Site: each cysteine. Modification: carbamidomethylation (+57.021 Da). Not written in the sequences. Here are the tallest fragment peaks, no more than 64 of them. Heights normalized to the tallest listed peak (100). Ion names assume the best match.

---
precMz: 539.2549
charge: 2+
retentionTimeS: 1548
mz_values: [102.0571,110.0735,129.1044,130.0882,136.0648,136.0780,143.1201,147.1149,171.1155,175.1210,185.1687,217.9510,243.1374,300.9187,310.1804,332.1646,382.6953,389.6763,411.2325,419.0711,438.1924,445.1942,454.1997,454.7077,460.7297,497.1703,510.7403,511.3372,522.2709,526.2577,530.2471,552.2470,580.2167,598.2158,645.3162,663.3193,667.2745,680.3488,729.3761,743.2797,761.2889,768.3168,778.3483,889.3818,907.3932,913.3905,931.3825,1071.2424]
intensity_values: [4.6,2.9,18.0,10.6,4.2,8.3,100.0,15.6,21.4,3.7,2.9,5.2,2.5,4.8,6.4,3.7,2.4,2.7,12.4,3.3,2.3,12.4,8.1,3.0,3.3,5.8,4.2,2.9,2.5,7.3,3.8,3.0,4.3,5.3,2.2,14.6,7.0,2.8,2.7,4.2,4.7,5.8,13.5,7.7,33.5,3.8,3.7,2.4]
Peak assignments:
mz,ion
147.11,y1+
310.18,y2+
411.23,y3+
526.26,y4+
663.32,y5+
332.16,y5++
778.35,y6+
389.68,y6++
907.39,y7+
454.20,y7++
510.74,y8++
171.12,b2+
552.25,b5+
667.27,b6+
768.32,b7+
931.38,b8+
129.10,y1-H2O+
130.09,y1-NH3+
645.32,y5-H2O+
889.38,y7-H2O+
445.19,y7-H2O++
913.39,b8-H2O+
143.12,a2+
530.25,p-H2O++
243.14,IE internal
497.17,EDHD internal
102.06,imm. E
110.07,imm. H
136.08,imm. Y
Putative peptide: GIEDHDTYK (very strong)
PTMs: none
Mass error: +16.5 ppm
Explained intensity: 84%
Backbone bonds with an ion: 8 of 8
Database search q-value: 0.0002

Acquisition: Conditions of this sample: material: bacterial cells; medium: meat simulation medium; time: exponential growth phase. Proteolysis: trypsin. The fragmentation method was HCD, and the measurements were made on Q Exactive HF-X.